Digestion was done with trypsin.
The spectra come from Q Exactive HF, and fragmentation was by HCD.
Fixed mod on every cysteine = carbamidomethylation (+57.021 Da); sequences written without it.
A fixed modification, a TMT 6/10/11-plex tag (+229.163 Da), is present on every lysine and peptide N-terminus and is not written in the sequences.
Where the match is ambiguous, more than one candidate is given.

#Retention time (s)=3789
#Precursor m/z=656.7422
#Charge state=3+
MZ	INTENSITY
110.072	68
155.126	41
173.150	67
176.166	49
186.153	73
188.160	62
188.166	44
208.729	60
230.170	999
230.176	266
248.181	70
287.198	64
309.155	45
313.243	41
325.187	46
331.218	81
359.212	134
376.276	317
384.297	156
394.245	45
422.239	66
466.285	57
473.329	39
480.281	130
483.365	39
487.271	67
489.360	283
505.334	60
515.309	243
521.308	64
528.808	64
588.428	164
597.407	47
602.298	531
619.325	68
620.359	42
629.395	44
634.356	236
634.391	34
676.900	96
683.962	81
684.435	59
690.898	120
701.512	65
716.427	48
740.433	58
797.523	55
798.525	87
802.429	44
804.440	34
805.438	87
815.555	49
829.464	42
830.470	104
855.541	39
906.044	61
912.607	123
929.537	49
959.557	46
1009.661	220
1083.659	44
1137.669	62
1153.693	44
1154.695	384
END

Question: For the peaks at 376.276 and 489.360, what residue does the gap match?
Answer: They sit 113.084 apart, and that matches leucine or isoleucine (L/I) (residue mass 113.084).

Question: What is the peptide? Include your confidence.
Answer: EQDKPPNLVLK
Certainty: 99%

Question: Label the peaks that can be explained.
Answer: 376.276 [y1] | 489.360 [y2] | 588.428 [y3] | 701.512 [y4] | 815.555 [y5] | 912.607 [y6] | 1009.661 [y7] | 505.334 [y7++] | 683.962 [y8++] | 359.212 [b1] | 487.271 [b2] | 602.298 [b3] | 959.557 [b4] | 480.281 [b4++] | 528.808 [b5++] | 634.356 [b7++] | 690.898 [b8++] | 740.433 [b9++] | 798.525 [y5-NH3] | 331.218 [a1] | 309.155 [int PPN] | 325.187 [int PNL] | 422.239 [int PPNL] | 521.308 [int PPNLV] | 634.391 [int PPNLVL] | 230.170 [whole tag]

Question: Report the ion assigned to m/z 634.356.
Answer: m/z 634.356 is b7++: the first 7 residues (EQDKPPN), charge 2+.